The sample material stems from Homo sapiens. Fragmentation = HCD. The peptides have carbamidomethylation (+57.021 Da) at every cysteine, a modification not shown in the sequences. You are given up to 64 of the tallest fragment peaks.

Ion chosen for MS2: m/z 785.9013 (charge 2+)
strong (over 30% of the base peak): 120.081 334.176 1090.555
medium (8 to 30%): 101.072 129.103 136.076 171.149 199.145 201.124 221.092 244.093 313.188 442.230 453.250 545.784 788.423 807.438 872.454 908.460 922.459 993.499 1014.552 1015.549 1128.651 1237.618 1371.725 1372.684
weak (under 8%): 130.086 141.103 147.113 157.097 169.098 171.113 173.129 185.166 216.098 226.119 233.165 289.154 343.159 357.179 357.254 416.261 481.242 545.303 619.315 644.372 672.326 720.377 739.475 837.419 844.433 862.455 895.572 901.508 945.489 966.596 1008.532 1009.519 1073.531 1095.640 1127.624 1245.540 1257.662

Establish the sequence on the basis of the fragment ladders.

The precursor appears at m/z 785.9013 with charge 2+; its neutral mass is 1569.788 Da.

y series, read from the C-terminus, starting from water plus a proton (19.018):
y(n) 416.261: +397.243 = a gap (residues unknown)
y(n) 545.303: +129.042 = E
y(n) 644.372: +99.069 = V
y(n) 807.438: +163.066 = Y
y(n) 922.459: +115.021 = tentatively D
y(n) 993.499: +71.040 = A
y(n) 1090.555: +97.056 = P
y(n) 1237.618: +147.063 = F
What is left from the last y ion to MH+: 333.18 = a gap (residues unknown)

From the N-terminus, the b series, with one proton (1.007) as its origin:
b2 221.092: +220.085 = perhaps G + Y (order unknown)
b3 334.176: +113.084 = L/I
b4 481.242: +147.066 = F

Sequence with mass gaps: [220.085 Da]LFPA[115.021 Da]YVE[397.243 Da]. L stands for leucine or isoleucine, which have the same mass.

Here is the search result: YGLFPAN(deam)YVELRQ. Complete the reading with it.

YG accounts for the 220.085 gap (calc. 220.085).
N(deam) accounts for the 115.021 gap (calc. 115.027).
LRQ accounts for the 397.243 gap (calc. 397.244).
Total: 1569.783 Da calculated, 1569.788 Da from the precursor.

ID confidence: 99%
Annotated peaks: 101.072 -> imm Q, 120.081 -> imm F, 136.076 -> imm Y, 141.103 -> int PA-CO, 169.098 -> int PA, 171.113 -> int GL, 221.092 -> b2, 334.176 -> b3, 416.261 -> y3, 453.250 -> a4, 481.242 -> b4, 545.303 -> y4, 545.784 -> y9^2, 619.315 -> y10^2, 644.372 -> y5, 807.438 -> y6, 922.459 -> y7, 993.499 -> y8, 1073.531 -> y9-NH3, 1090.555 -> y9, 1237.618 -> y10